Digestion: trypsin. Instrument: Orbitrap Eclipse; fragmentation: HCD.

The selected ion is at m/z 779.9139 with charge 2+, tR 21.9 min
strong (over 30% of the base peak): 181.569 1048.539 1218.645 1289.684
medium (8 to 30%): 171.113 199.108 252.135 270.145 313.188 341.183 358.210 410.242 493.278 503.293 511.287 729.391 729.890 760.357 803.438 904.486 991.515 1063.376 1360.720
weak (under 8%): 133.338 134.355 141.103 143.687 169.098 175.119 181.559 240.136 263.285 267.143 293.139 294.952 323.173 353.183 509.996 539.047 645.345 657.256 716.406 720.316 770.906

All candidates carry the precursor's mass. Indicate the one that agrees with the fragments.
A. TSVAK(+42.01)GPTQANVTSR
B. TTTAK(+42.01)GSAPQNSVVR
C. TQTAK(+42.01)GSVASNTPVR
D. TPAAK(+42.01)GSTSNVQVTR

D
Matched b and y ions per candidate: 2 for A, 2 for B, 2 for C and 16 for D.

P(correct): 99%
Peak assignments:
175.12: y1+
503.29: y4+
716.41: y6+
803.44: y7+
904.49: y8+
991.52: y9+
1048.54: y10+
1218.65: y11+
1289.68: y12+
645.35: y12++
1360.72: y13+
729.39: y14++
199.11: b2+
270.15: b3+
341.18: b4+
511.29: b5+
358.21: y3-NH3+
252.14: b3-H2O+
323.17: b4-H2O+
493.28: b5-H2O+
171.11: a2+
313.19: a4+
770.91: p-H2O++
141.10: int. PA-CO
169.10: int. PA
240.14: int. PAA
410.24: int. PAAK(+42.01)
729.89: y14++ M+1